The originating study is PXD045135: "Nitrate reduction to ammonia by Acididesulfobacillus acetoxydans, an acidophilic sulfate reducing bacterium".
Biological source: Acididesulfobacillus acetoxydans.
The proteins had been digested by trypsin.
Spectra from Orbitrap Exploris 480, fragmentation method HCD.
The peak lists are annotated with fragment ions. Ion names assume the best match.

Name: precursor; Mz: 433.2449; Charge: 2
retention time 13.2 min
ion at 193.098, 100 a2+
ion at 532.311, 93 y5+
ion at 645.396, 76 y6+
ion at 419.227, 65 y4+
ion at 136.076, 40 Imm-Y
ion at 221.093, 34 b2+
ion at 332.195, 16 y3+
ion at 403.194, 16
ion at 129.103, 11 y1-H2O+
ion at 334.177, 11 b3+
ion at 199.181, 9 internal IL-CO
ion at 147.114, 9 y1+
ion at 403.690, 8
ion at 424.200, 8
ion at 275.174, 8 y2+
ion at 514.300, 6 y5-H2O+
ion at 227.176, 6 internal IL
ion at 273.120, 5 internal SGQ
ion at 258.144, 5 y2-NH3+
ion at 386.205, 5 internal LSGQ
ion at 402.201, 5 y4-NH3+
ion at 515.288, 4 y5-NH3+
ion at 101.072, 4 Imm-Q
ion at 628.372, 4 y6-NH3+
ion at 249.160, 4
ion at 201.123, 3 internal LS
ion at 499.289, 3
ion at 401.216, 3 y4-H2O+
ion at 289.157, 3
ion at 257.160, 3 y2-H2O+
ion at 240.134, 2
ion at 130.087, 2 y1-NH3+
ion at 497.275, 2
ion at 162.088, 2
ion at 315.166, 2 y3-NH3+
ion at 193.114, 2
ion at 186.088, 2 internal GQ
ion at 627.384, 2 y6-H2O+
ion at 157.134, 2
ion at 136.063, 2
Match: GYILSGQK
Assignment confidence: 99%
Modified residues: none | Elemental formula: C39H64N10O12 | Precursor mass error: +5.5 ppm | Share of listed intensity explained: 91% | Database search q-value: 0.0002 | From protein: Bifunctional protein FolD (folD, A0A8S0WGR9) | Protein positions: 127-134 | Precursor neutral mass: 864.475 Da | Stretches of unproven order: G1-Y2